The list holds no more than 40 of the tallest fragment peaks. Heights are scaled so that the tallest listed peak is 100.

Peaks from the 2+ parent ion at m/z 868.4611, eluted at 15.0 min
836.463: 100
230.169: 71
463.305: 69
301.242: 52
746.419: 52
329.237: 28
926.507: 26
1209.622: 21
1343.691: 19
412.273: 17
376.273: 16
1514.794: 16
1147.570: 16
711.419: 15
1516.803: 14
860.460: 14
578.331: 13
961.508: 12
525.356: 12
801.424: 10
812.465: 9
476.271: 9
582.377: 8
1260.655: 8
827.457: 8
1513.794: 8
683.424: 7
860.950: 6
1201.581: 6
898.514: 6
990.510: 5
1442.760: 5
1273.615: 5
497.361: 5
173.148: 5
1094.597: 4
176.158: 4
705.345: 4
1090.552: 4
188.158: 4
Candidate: (tmt)-VM(ox)LGETNPADSK(tmt)
Reliability: 90%
Next best: nothing close
PTMs: a TMT 6/10/11-plex tag on the N-terminus, oxidation on M2 and a TMT 6/10/11-plex tag on K12; Mass error: -8.7 ppm; Observed mass: 1734.908 Da
Peak assignments: cleaved tag at 230.169; a1 at 301.242; b1 at 329.237; y1 at 376.273; b2-CH4SO at 412.273; y2 at 463.305; b2 at 476.271; b3-CH4SO at 525.356; y3 at 578.331; b4-CH4SO at 582.377; b5-CH4SO at 711.419; y5 at 746.419; b6-CH4SO at 812.465; prec-CH4SO++ at 836.463; y6 at 860.460; b7-CH4SO at 926.507; y7 at 961.508; b7 at 990.510; y8 at 1090.552; b9-CH4SO at 1094.597; y9 at 1147.570; b10-CH4SO at 1209.622; y10 at 1260.655; b10 at 1273.615; y11-CH4SO at 1343.691

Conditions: The digest was prepared with trypsin. Fragmentation used: HCD.